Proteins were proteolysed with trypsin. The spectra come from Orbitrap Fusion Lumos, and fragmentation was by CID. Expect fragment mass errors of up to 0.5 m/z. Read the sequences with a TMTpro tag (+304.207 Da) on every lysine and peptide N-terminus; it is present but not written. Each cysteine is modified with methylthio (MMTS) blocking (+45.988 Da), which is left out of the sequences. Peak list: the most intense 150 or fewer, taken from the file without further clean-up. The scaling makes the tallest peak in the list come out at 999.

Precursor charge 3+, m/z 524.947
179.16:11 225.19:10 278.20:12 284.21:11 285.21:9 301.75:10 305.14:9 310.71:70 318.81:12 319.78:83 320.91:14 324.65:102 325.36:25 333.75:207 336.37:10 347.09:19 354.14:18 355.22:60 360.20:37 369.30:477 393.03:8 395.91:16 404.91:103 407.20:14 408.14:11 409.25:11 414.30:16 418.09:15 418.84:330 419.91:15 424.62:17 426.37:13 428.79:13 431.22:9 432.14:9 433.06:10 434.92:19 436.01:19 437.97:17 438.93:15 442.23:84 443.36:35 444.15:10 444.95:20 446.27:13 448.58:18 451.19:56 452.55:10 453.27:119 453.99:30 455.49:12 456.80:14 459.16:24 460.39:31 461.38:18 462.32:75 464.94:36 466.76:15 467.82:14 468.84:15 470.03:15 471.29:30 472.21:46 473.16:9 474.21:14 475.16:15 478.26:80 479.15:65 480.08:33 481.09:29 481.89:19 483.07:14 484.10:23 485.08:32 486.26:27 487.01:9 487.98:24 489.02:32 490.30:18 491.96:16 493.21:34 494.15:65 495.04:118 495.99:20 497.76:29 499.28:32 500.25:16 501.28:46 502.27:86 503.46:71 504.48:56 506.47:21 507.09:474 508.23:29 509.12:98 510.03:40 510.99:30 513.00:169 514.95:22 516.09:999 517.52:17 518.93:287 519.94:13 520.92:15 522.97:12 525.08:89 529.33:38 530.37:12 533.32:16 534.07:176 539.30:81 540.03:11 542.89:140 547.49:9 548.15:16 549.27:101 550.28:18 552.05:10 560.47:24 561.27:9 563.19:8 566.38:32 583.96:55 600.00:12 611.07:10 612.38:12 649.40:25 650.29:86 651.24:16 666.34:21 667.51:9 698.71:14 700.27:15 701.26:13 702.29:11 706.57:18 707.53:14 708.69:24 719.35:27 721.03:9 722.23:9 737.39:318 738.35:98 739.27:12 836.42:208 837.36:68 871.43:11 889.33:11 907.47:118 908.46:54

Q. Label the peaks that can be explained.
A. y7 2+ or b4 2+ (369.30), y8 2+ or b5 2+ (418.84), y7 or b4 (737.39), precursor-H2O 3+ (518.93), y8 or b5 (836.42), b3 2+ (333.75), b7 2+ (513.00), b6-H2O 2+ (453.27), y9 (907.47), y5 (549.27), y6 (650.29), b1 (442.23), b8-H2O 2+ (539.30), y4 (478.26), b6 2+ (462.32), b9 2+ (583.96), y9 isotope (908.46), a2 (501.28), b2 (529.33), b1 isotope (443.36), y11 2+ (566.38), b3 (666.34), y5 isotope (550.28), y6 isotope (651.24), b2 isotope (530.37), b3 isotope (667.51)

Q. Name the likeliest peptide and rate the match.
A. HSHAVSTAAMTR [almost certain, 99%]

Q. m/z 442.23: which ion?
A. The peak at m/z 442.23 comes from b1, that is, the first residue (H), charge 1+.

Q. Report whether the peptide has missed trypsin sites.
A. Count: 0.

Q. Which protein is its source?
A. Host cell factor 1 (HCFC1, P51610), residues 1233 to 1244.